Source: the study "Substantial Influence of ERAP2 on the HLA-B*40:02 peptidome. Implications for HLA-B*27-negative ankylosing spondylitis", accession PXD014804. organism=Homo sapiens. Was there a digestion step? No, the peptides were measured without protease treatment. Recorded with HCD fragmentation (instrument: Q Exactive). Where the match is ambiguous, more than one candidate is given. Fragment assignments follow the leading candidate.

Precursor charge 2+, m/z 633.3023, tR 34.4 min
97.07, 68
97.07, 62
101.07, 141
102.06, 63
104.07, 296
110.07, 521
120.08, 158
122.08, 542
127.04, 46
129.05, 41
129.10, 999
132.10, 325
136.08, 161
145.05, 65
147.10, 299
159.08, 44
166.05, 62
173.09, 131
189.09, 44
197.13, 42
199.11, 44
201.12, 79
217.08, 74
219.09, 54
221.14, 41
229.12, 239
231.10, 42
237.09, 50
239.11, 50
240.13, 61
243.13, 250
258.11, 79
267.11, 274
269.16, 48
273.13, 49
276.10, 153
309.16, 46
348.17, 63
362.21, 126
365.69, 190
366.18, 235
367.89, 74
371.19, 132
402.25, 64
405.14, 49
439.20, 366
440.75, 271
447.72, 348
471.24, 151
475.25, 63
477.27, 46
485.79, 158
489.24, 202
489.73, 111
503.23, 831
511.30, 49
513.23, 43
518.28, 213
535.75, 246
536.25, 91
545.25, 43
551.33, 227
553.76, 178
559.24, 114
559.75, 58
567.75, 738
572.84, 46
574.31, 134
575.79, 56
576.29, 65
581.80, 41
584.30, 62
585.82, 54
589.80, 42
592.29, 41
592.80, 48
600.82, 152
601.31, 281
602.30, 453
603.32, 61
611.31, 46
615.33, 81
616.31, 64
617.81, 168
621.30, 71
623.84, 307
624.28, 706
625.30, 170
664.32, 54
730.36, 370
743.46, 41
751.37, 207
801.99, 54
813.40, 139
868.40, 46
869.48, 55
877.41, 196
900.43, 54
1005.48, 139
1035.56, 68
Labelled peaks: 132.10 -> y1, 536.25 -> y4, 900.43 -> y7, 267.11 -> b2, 366.18 -> b3, 503.23 -> b4, 602.30 -> b5, 730.36 -> b6, 365.69 -> b6++, 877.41 -> b7, 439.20 -> b7++, 1005.48 -> b8, 567.75 -> b9++, 243.13 -> y2-H2O, 371.19 -> y3-H2O, 348.17 -> b3-H2O, 584.30 -> b5-H2O, 813.40 -> b7-CH4SO, 559.24 -> b9-NH3++, 239.11 -> a2, 475.25 -> a4, 574.31 -> a5, 601.31 -> prec-CH4SO++, 624.28 -> prec-H2O++, 405.14 -> internal M[+15.9949]QE, 101.07 -> imm. Q, 102.06 -> imm. E, 110.07 -> imm. H
First choice: HEVHVQM[+15.9949]QEL (confident)
Mods: oxidation on M7
Formula: C53H84N16O18S
Calculated monoisotopic mass: 1264.5870 Da
Mass error: +2.4 ppm
Intensity explained: 45%
Protein: Transcription factor E4F1 (E4F1, Q66K89)
Organism: Homo sapiens
Residues whose order the peaks leave open: H1-E2